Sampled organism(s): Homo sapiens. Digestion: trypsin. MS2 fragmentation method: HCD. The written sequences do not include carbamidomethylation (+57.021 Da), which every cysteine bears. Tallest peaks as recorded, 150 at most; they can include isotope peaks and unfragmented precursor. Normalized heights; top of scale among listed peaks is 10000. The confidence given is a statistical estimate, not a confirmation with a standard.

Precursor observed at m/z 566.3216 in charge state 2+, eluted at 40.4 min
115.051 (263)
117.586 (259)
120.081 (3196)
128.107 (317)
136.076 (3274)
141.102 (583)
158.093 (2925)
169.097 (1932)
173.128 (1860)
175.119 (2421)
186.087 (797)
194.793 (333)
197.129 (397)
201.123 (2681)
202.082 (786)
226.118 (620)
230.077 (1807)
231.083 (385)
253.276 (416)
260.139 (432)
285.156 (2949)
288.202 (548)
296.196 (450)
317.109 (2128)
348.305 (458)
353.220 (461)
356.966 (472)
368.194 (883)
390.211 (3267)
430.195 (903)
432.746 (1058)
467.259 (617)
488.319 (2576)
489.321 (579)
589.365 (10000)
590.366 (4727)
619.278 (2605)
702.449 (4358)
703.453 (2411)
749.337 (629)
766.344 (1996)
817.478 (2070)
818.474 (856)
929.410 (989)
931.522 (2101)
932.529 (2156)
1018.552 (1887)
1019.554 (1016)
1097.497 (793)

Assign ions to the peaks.
y1+ 175.12; y2+ 288.20; y4+ 488.32; y5+ 589.37; y6+ 702.45; y7+ 817.48; y8+ 931.52; y9+ 1018.55; b2+ 201.12; b4+ 430.20; y1-NH3+ 158.09; a2+ 173.13; int(SN) 202.08; int(ND) 230.08; int(SND) 317.11; int(ND) isotope 231.08; y4+ isotope 489.32; y5+ isotope 590.37; y6+ isotope 703.45; y7+ isotope 818.47; y8+ isotope 932.53; y9+ isotope 1019.55

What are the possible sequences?
LSNDITSILR
Estimated confidence: 0.99

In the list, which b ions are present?
b2 and b4.

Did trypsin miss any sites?
Zero.

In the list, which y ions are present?
y1, y2, y4, y5, y6, y7, y8 and y9.